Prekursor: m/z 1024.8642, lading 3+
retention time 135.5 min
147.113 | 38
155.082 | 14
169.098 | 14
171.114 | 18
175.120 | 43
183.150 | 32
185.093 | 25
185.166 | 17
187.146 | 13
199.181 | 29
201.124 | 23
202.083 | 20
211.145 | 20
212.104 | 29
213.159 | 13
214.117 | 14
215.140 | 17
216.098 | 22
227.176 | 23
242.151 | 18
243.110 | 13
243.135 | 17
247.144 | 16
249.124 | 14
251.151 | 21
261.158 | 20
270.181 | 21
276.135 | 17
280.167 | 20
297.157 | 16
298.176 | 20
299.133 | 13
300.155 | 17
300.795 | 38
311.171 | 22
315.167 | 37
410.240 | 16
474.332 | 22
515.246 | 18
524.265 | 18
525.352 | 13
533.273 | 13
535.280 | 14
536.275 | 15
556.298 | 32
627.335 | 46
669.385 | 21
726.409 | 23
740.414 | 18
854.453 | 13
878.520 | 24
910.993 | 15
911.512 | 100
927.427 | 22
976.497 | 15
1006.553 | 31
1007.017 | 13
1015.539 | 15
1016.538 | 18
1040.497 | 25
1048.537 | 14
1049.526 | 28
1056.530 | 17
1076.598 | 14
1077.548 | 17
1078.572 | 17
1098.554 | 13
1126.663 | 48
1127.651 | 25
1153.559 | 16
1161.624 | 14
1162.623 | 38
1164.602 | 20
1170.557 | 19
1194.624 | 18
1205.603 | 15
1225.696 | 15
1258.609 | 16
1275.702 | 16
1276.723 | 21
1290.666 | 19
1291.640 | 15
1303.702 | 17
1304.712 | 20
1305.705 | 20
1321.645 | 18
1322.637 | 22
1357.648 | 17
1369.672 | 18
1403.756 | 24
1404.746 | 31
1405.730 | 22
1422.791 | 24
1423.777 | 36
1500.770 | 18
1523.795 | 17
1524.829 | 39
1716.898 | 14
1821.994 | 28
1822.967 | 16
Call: NSIAELNSNINSVSETSSVTFQYLTLLK
Conf.: 90%
Alternatives: nothing close
Modifications: none
Chemical formula: C134H218N34O48
Calculated monoisotopic mass: 3071.5663 Da
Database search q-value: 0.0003
Protein match: Fibrinogen beta chain (Fgb, P14480)
Organism: Rattus norvegicus
Observed mass: 3071.571 Da
Stretches of unproven order: N1-S2, A4-E5, L6-I10, S12-V13, S14-S18, T20-F21, Q22-L24
Annotated peaks: 1126.663 y9, 147.113 y1, 315.167 b3, 878.520 y7, 474.332 y4, 202.083 b2, 1170.557 b11, 515.246 b5, 1056.530 b10, 297.157 b3-H2O, 1153.559 b11-NH3, 1225.696 y10, 1716.898 y15, 187.146 y3^2

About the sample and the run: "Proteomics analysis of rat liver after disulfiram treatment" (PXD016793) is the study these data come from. Sample source (organism): Rattus norvegicus. The sample: strain: Sprague-Dawley; material: liver; treatment: none (standard diet alone); dose: 0 mg/kg body weight; medium: standard diet; time: 12 weeks. Enzyme: trypsin. Instrument and fragmentation method: Q Exactive, HCD.